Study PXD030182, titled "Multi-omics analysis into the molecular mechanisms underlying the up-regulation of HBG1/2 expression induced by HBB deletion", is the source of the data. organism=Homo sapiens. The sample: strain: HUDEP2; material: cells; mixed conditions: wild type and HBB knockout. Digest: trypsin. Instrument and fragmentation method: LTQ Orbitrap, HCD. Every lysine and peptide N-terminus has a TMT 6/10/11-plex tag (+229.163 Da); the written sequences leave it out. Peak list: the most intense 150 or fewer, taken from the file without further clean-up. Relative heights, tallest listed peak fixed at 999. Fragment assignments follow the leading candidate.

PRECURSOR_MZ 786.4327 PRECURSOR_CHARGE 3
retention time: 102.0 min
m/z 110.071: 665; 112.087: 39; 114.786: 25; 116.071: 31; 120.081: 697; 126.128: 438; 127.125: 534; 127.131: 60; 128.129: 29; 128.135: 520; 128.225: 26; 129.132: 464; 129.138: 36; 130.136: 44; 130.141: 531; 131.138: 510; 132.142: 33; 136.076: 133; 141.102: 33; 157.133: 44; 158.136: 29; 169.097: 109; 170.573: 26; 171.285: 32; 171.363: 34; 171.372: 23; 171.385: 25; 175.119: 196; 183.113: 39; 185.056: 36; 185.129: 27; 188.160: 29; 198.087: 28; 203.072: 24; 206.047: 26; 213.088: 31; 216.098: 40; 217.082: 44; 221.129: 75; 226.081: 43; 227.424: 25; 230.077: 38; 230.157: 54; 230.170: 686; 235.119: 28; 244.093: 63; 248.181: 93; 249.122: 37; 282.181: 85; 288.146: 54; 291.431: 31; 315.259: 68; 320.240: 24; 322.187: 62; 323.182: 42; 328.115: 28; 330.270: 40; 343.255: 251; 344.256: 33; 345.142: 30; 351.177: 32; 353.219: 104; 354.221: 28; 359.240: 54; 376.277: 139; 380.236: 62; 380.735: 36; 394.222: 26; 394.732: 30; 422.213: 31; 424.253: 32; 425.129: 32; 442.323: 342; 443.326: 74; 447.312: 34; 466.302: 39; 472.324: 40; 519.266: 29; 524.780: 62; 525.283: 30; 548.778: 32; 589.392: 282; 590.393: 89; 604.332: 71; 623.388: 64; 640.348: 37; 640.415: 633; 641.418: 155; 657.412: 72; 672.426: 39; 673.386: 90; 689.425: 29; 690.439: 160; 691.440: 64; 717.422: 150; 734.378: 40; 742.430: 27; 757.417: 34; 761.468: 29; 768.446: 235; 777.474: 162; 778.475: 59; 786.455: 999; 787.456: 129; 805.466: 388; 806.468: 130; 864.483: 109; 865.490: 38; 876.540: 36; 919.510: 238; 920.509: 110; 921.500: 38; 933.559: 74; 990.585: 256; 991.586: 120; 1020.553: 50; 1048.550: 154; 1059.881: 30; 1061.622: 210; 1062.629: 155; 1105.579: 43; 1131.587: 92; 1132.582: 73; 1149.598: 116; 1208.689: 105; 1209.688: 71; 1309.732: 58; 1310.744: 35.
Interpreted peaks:
mz,ion
175.12,y1+
359.24,y3+
472.32,y4+
640.42,y6+
777.47,y7+
876.54,y8+
933.56,y9+
990.59,y10+
1061.62,y11+
1208.69,y12+
1309.73,y13+
343.26,b1+
442.32,b2+
589.39,b3+
690.44,b4+
805.47,b5+
919.51,b6+
1048.55,b7+
1149.60,b8+
623.39,y6-NH3+
672.43,b4-H2O+
1131.59,b8-H2O+
315.26,a1+
1020.55,a7+
141.10,internal PA-CO
157.13,internal AI-CO
169.10,internal PA
185.13,internal AI
216.10,internal NE-CO
217.08,internal TD
221.13,internal FT-CO
226.08,internal NE-H2O
230.08,internal DN
235.12,internal HP
244.09,internal NE
249.12,internal FT
282.18,internal PAI
345.14,internal NET
351.18,internal GGVH
353.22,internal PAIA
466.30,internal PAIAL
110.07,H immonium
112.09,R-NH3 immonium
120.08,F immonium
230.17,cleaved tag
126.13,reporter
127.13,reporter
127.13,reporter
128.13,reporter
128.14,reporter
129.13,reporter
129.14,reporter
130.14,reporter
130.14,reporter
131.14,reporter
132.14,reporter M+1
344.26,b1+ M+1
354.22,internal PAIA M+1
443.33,b2+ M+1
590.39,b3+ M+1
641.42,y6+ M+1
691.44,b4+ M+1
778.48,y7+ M+1
806.47,b5+ M+1
920.51,b6+ M+1
991.59,y10+ M+1
1062.63,y11+ M+1
1132.58,b8-H2O+ M+1
1209.69,y12+ M+1
1310.74,y13+ M+1
Possible identities:
- IVFTDNETFAGGVHPAIALR	99%
Mass error: +0.9 ppm; Share of listed intensity explained: 75%; Cleavages seen: 17 of 19; Organism: Homo sapiens; Measured neutral mass: 2356.276 Da; Specificity: one end was not made by the enzyme; Residues the ladder does not order: P15-A16, A18-L19